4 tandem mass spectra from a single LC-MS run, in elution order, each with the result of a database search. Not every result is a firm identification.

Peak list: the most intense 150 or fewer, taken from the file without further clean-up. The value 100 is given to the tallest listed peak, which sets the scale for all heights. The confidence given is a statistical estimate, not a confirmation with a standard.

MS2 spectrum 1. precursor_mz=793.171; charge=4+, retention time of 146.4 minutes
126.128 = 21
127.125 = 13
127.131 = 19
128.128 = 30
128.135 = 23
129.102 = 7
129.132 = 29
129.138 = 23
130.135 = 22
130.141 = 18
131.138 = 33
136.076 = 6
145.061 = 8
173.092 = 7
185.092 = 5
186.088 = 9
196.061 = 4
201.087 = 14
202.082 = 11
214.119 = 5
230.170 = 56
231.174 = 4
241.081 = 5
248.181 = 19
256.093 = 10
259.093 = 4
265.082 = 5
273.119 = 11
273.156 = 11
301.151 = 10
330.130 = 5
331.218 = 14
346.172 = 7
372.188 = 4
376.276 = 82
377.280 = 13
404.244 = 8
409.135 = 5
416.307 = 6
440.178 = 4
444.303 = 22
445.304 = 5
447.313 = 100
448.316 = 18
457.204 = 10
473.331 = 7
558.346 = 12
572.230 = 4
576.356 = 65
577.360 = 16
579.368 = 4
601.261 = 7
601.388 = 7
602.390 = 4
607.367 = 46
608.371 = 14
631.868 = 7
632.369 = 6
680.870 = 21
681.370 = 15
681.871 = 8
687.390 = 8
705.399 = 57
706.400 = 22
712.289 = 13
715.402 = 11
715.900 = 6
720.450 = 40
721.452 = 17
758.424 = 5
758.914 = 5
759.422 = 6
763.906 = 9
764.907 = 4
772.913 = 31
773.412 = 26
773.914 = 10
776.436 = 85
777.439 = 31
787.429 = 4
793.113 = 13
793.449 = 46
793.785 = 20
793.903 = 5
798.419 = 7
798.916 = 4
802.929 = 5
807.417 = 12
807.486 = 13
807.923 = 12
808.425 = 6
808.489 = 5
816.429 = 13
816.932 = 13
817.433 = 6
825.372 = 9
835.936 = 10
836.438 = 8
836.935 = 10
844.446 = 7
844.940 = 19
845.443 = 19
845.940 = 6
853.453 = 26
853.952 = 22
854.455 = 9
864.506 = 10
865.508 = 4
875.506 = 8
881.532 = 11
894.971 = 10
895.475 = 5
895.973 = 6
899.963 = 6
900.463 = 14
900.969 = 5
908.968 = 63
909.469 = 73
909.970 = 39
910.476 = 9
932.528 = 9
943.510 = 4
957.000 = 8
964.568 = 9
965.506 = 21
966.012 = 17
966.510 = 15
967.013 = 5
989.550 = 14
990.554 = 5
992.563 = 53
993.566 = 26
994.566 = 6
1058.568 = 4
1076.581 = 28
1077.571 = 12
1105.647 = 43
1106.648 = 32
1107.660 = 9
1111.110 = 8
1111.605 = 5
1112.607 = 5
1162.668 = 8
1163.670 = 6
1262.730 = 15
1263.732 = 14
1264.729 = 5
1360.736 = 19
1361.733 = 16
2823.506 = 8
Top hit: (tmt)-TIYISGQIGM(ox)DPSSGQLVSGGVAEEAK(tmt) at M+1
Match confidence: 0.80
Lower-ranked matches: (tmt)-TIYISGQIGMDP(ox)SSGQLVSGGVAEEAK(tmt) at M+1 (confidence 0.15)
From protein: 2-iminobutanoate/2-iminopropanoate deaminase (RIDA, P52758)
Protein positions: 30-56
Species: Homo sapiens
Marked peaks under the best match: 447.313 -> y2+, 776.436 -> y5+, 376.276 -> y1+, 576.356 -> y3+, 705.399 -> y4+, 230.170 -> intact tag, 992.563 -> b7+, 607.367 -> b3+, 1105.647 -> b8+, 720.450 -> b4+, 131.138 -> reporter ion, 1106.648 -> b8+ 13C, 777.439 -> y5+ 13C, 128.128 -> reporter ion, 129.132 -> reporter ion, 1076.581 -> y9+, 993.566 -> b7+ 13C, 129.138 -> reporter ion, 128.135 -> reporter ion, 444.303 -> b2+, 130.135 -> reporter ion, 706.400 -> y4+ 13C, 126.128 -> reporter ion, 127.131 -> reporter ion, 1360.736 -> b11-CH4SO+, 130.141 -> reporter ion, 448.316 -> y2+ 13C, 721.452 -> b4+ 13C, 577.360 -> y3+ 13C, 1361.733 -> b11-CH4SO+ 13C, 989.550 -> y8+, 201.087 -> internal AE, 608.371 -> b3+ 13C, 331.218 -> b1+, 127.125 -> reporter ion, 807.486 -> b5+, 377.280 -> y1+ 13C, 558.346 -> y3-H2O+, 202.082 -> internal SGG, 273.119 -> internal SGQ, 864.506 -> b6+, 457.204 -> internal PSSGQ, 301.151 -> internal VSGG, 186.088 -> internal GQ, 932.528 -> y7+, 1107.660 -> b8+ 13C2, 964.568 -> a7+, 687.390 -> y4-H2O+, 1162.668 -> b9+, 875.506 -> y6+, 145.061 -> internal SG, 173.092 -> internal AE-CO, 1163.670 -> b9+ 13C, 136.076 -> Y immonium, 994.566 -> b7+ 13C2, 416.307 -> a2+, 759.422 -> y5-H2O+ 13C, 330.130 -> internal AEE, 808.489 -> b5+ 13C, 214.119 -> internal GGV, 758.424 -> y5-H2O+, 185.092 -> internal PS, 445.304 -> b2+ 13C, 990.554 -> y8+ 13C, 241.081 -> internal EE-H2O, 865.508 -> b6+ 13C, 579.368 -> a3+, 259.093 -> internal EE, 1058.568 -> y9-H2O+, 231.174 -> intact tag 13C

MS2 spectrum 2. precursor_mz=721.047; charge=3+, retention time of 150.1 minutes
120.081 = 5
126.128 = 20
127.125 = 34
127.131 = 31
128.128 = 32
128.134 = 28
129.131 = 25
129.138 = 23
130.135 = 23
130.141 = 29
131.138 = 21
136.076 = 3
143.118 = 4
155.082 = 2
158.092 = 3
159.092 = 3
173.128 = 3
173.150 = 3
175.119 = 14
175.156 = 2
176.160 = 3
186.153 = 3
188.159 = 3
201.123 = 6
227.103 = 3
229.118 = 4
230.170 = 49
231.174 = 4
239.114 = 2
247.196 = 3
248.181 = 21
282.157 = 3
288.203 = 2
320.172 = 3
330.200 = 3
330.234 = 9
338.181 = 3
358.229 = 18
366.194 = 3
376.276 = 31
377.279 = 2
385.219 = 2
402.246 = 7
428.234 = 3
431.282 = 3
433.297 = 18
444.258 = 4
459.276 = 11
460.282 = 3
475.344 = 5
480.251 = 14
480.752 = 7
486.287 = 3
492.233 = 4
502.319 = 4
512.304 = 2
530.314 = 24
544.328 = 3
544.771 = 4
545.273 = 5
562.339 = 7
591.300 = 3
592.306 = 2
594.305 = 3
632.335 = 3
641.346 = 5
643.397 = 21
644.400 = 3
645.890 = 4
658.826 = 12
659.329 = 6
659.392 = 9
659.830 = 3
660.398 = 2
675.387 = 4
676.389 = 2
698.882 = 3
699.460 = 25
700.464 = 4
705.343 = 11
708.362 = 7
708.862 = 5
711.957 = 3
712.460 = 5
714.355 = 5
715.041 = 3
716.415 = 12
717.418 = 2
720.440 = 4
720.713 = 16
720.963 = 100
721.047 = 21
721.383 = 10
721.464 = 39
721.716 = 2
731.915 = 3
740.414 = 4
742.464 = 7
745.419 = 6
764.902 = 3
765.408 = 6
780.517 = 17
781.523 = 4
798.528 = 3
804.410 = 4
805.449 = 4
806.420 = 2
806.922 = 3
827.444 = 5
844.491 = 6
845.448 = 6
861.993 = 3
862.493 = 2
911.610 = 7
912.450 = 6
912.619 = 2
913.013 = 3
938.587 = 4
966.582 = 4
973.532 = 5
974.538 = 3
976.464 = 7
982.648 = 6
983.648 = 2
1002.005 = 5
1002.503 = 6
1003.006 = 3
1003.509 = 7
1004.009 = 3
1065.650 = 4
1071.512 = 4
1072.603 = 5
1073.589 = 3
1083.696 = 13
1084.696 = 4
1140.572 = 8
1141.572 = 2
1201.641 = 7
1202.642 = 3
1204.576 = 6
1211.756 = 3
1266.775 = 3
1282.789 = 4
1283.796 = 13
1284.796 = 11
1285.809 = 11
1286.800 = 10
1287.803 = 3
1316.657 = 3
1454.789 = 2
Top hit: (tmt)-QC(cam)GRLDEVEVLTENLR at M+1
Match confidence: 0.99
Lower-ranked matches: none
PTMs: a TMT 6/10/11-plex tag on the N-terminus and carbamidomethylation on C2
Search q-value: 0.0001
From protein: Rabenosyn-5 (RBSN, Q9H1K0)
Protein positions: 755-770
Species: Homo sapiens
Stretches of unproven order: C2-R4, L5-D6, T12-E13
Marked peaks: 230.170 -> intact tag, 127.125 -> reporter ion, 128.128 -> reporter ion, 127.131 -> reporter ion, 130.141 -> reporter ion, 128.134 -> reporter ion, 129.131 -> reporter ion, 130.135 -> reporter ion, 129.138 -> reporter ion, 131.138 -> reporter ion, 721.047 -> prec+++ 13C, 126.128 -> reporter ion, 358.229 -> b1+, 720.713 -> prec+++, 480.251 -> b6++, 175.119 -> y1+, 658.826 -> b9++, 721.383 -> prec+++ 13C2, 330.234 -> a1+, 708.362 -> b10++, 480.752 -> b6++ 13C, 1201.641 -> y10+, 402.246 -> y3+, 745.419 -> y6+, 844.491 -> y7+, 659.329 -> b9++ 13C, 765.408 -> b11++ 13C, 973.532 -> y8+, 708.862 -> b10++ 13C, 827.444 -> b5-NH3+, 1072.603 -> y9+, 545.273 -> b7++ 13C, 714.355 -> b4-NH3+, 544.771 -> b7++, 1071.512 -> b7-NH3+, 231.174 -> intact tag 13C, 632.335 -> y5+, 158.092 -> y1-NH3+, 1202.642 -> y10+ 13C, 806.922 -> b12-NH3++, 764.902 -> b11++, 715.041 -> prec-NH3+++, 594.305 -> b8++, 659.830 -> b9++ 13C2, 974.538 -> y8+ 13C, 366.194 -> b4++, 1316.657 -> b9+, 721.716 -> prec+++ 13C3, 385.219 -> y3-NH3+, 288.203 -> y2+, 806.420 -> b12-H2O++

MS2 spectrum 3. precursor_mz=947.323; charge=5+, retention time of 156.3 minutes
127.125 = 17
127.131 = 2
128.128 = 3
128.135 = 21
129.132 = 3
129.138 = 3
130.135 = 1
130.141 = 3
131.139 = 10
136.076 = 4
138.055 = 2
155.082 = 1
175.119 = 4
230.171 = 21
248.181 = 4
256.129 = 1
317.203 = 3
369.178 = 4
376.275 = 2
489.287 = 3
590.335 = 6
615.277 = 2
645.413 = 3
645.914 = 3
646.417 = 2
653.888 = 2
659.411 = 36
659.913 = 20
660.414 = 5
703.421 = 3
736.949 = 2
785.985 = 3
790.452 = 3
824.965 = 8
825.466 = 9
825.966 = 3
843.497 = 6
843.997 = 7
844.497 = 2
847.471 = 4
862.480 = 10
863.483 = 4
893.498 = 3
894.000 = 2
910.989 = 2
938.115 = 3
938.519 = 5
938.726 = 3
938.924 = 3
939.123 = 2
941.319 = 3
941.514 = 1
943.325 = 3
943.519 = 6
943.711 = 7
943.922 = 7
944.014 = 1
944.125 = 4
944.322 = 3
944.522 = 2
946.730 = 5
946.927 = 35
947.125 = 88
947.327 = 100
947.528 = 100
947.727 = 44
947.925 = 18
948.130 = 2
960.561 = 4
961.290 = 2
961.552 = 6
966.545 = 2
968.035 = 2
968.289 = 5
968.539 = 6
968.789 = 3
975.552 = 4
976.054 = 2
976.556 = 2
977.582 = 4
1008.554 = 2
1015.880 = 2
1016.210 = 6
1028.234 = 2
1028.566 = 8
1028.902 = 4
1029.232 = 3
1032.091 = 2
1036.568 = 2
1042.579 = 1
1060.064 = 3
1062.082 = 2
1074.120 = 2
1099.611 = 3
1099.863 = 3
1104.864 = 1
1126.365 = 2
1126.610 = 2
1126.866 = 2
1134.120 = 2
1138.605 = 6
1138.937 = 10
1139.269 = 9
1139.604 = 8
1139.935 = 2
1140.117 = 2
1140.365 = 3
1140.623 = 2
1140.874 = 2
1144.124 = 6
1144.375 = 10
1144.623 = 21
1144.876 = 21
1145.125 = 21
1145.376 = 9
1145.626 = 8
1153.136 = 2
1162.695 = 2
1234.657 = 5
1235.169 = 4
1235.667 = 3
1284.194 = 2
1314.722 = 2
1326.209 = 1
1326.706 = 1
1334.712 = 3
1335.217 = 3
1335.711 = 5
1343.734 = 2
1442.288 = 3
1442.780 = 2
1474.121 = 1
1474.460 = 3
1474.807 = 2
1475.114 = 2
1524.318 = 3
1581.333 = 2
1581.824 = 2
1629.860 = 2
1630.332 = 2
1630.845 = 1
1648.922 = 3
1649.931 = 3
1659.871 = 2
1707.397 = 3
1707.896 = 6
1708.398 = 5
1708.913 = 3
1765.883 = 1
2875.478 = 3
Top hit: (tmt)-STATISGLK(tmt)PGVDYTITVYAVTGRGDSPASSK(tmt)PISINYR at M+2
Match confidence: 0.99
Lower-ranked matches: none
PTMs: a TMT 6/10/11-plex tag on the N-terminus, a TMT 6/10/11-plex tag on K9 and a TMT 6/10/11-plex tag on K32
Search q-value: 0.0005
From protein: Fibronectin (FN1, P02751)
Protein positions: 1592-1630
Species: Homo sapiens
Stretches of unproven order: P10-V12, Y14-T15, A20-R24, G25-D26, S27-S30, S31-K32, P33-Y38
Marked peaks: 947.528 -> prec^5 13C3, 947.327 -> prec^5 13C2, 947.125 -> prec^5 13C, 659.411 -> b9++, 946.927 -> prec^5, 128.135 -> reporter ion, 1144.623 -> y20-NH3++, 1145.125 -> y20-NH3++ 13C, 230.171 -> intact tag, 659.913 -> b9++ 13C, 127.125 -> reporter ion, 1138.937 -> y30+++ 13C, 862.480 -> y7+, 131.139 -> reporter ion, 1139.269 -> y30+++ 13C2, 825.466 -> y13++ 13C, 1145.626 -> y20-NH3++ 13C2, 1028.566 -> b26+++ 13C, 824.965 -> y13++, 1139.604 -> y30+++ 13C3, 843.997 -> b13++ 13C, 1138.605 -> y30+++, 1707.896 -> y30++ 13C, 843.497 -> b13++, 1144.124 -> y20-H2O++, 1016.210 -> y26+++ 13C, 943.519 -> prec-NH3^5, 590.335 -> b4+, 1335.711 -> y23++ 13C2, 660.414 -> b9++ 13C2, 1234.657 -> y21++, 1708.398 -> y30++ 13C2, 1028.902 -> b26+++ 13C2, 975.552 -> b15++, 960.561 -> b8+, 1235.169 -> y21++ 13C, 175.119 -> y1+, 863.483 -> y37^5, 136.076 -> Y immonium, 847.471 -> b7+, 369.178 -> internal PGVD, 1335.217 -> y23++ 13C, 1235.667 -> y21++ 13C2, 129.138 -> reporter ion, 128.128 -> reporter ion, 1708.913 -> y30++ 13C3, 703.421 -> b5+, 1334.712 -> y23++, 1707.397 -> y30++, 130.141 -> reporter ion, 129.132 -> reporter ion, 317.203 -> b1+, 825.966 -> y13++ 13C2, 1648.922 -> y13+, 489.287 -> b3+, 943.325 -> prec-H2O^5, 1029.232 -> b26+++ 13C3, 785.985 -> b12++, 1649.931 -> y13+ 13C, 790.452 -> b6+, 844.497 -> b13++ 13C2, 976.054 -> b15++ 13C, 910.989 -> y15++, 1028.234 -> b26+++, 976.556 -> b15++ 13C2, 127.131 -> reporter ion, 1284.194 -> y22++, 966.545 -> b15-H2O++, 1015.880 -> y26+++, 1153.136 -> y20++, 1008.554 -> y17-H2O++, 653.888 -> y9++, 1032.091 -> b16++, 130.135 -> reporter ion, 256.129 -> internal SPA, 1326.706 -> y23-NH3++ 13C, 155.082 -> internal PG, 1326.209 -> y23-NH3++

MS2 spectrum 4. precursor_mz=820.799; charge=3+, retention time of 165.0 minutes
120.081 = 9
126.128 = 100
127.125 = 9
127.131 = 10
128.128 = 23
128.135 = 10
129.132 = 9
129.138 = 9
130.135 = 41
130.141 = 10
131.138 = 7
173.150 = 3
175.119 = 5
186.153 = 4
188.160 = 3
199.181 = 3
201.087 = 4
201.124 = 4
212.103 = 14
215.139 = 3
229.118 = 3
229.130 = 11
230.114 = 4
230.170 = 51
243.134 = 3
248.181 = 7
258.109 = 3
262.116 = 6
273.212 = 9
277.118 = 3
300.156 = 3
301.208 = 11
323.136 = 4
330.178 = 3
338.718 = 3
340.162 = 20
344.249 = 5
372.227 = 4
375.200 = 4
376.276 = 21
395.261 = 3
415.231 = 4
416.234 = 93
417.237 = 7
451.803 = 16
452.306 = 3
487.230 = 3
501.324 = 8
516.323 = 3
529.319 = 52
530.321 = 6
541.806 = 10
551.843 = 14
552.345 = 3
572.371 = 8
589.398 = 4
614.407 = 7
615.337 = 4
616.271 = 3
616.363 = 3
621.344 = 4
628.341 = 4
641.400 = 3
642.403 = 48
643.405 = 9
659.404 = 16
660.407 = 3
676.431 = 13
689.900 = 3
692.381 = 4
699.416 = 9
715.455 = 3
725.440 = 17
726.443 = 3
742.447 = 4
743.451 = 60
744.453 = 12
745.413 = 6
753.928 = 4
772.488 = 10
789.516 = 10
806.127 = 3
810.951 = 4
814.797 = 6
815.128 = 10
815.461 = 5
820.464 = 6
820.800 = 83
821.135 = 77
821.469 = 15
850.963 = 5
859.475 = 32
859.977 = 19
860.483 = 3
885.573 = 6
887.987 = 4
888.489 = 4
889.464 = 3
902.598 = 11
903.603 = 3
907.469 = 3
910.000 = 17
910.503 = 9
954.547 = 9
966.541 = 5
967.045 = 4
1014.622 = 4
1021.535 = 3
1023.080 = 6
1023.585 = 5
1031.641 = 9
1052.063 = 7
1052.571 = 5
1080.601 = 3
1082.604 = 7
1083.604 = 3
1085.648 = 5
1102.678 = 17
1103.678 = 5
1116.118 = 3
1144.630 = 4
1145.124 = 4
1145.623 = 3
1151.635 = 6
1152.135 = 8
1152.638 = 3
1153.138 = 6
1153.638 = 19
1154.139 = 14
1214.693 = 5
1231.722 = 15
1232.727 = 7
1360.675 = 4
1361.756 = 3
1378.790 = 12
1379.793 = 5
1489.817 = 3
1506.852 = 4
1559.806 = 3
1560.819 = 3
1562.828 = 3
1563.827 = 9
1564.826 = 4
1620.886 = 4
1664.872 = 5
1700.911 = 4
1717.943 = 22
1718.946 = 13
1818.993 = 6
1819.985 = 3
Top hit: (tmt)-ADIITPNQFEAELLSGRK(tmt)
Match confidence: 0.99
Lower-ranked matches: none
PTMs: a TMT 6/10/11-plex tag on the N-terminus and a TMT 6/10/11-plex tag on K18
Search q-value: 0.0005
From protein: Pyridoxal kinase (PDXK, O00764)
Protein positions: 144-161
Species: Homo sapiens
Termini: one end was not made by the enzyme
Stretches of unproven order: G16-R17
Marked peaks: 126.128 -> reporter ion, 416.234 -> b2+, 820.800 -> prec+++, 821.135 -> prec+++ 13C, 743.451 -> b5+, 529.319 -> b3+, 230.170 -> intact tag, 642.403 -> b4+, 130.135 -> reporter ion, 859.475 -> y13++, 128.128 -> reporter ion, 1717.943 -> y13+, 376.276 -> y1+, 340.162 -> internal PNQ, 859.977 -> y13++ 13C, 725.440 -> b5-H2O+, 910.000 -> y14++, 1102.678 -> y8+, 451.803 -> y6++, 659.404 -> y4-NH3+, 1231.722 -> y9+, 821.469 -> prec+++ 13C2, 212.103 -> internal PN, 551.843 -> y8++, 676.431 -> y4+, 1718.946 -> y13+ 13C, 744.453 -> b5+ 13C, 1378.790 -> y10+, 301.208 -> b1+, 902.598 -> y6+, 128.135 -> reporter ion, 789.516 -> y5+, 815.128 -> prec-H2O+++ 13C, 772.488 -> y5-NH3+, 127.131 -> reporter ion, 130.141 -> reporter ion, 120.081 -> F immonium, 127.125 -> reporter ion, 954.547 -> b7+, 643.405 -> b4+ 13C, 129.138 -> reporter ion, 273.212 -> a1+, 1031.641 -> y7+, 129.132 -> reporter ion, 910.503 -> y14++ 13C, 572.371 -> y3-NH3+, 501.324 -> a3+, 417.237 -> b2+ 13C, 1082.604 -> b8+, 131.138 -> reporter ion, 614.407 -> a4+, 1232.727 -> y9+ 13C, 814.797 -> prec-H2O+++, 885.573 -> y6-NH3+, 1818.993 -> y14+, 745.413 -> y11-NH3++, 1023.080 -> y16++, 530.321 -> b3+ 13C, 850.963 -> y13-NH3++, 815.461 -> prec-H2O+++ 13C2, 1103.678 -> y8+ 13C, 966.541 -> y15++, 1214.693 -> y9-NH3+, 1085.648 -> y8-NH3+, 1379.793 -> y10+ 13C, 1023.585 -> y16++ 13C, 589.398 -> y3+, 753.928 -> y11++, 1620.886 -> y12+, 810.951 -> y12++, 201.087 -> internal EA, 201.124 -> internal LS, 1700.911 -> y13-NH3+, 1506.852 -> y11+, 1014.622 -> y7-NH3+, 967.045 -> y15++ 13C, 726.443 -> b5-H2O+ 13C, 1819.985 -> y14+ 13C, 552.345 -> y8++ 13C, 277.118 -> internal FE, 338.718 -> y4++, 1080.601 -> y17++, 452.306 -> y6++ 13C, 715.455 -> a5+, 860.483 -> y13++ 13C2, 1083.604 -> b8+ 13C, 395.261 -> y5++, 1489.817 -> y11-NH3+, 215.139 -> internal IT, 903.603 -> y6+ 13C, 616.271 -> internal PNQFE, 689.900 -> y10++, 243.134 -> internal EL, 487.230 -> internal PNQF, 229.118 -> internal DI, 616.363 -> y9++, 660.407 -> y4-NH3+ 13C, 516.323 -> y7++, 1361.756 -> y10-NH3+

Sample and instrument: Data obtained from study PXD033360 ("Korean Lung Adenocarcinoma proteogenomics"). Sample origin: Homo sapiens. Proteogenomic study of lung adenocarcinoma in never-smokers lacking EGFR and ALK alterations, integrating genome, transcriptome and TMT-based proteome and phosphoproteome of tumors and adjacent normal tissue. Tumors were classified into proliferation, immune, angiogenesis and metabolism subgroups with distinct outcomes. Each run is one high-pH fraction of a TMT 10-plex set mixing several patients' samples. The sample: material: lung tissue; clinical group: never-smoker lung adenocarcinoma without EGFR or ALK alteration; extract: tryptic peptides, high-pH reversed-phase fraction, global proteome; fraction: 22. The enzyme used for digestion was trypsin. Fragmentation by HCD; spectra measured on Q Exactive.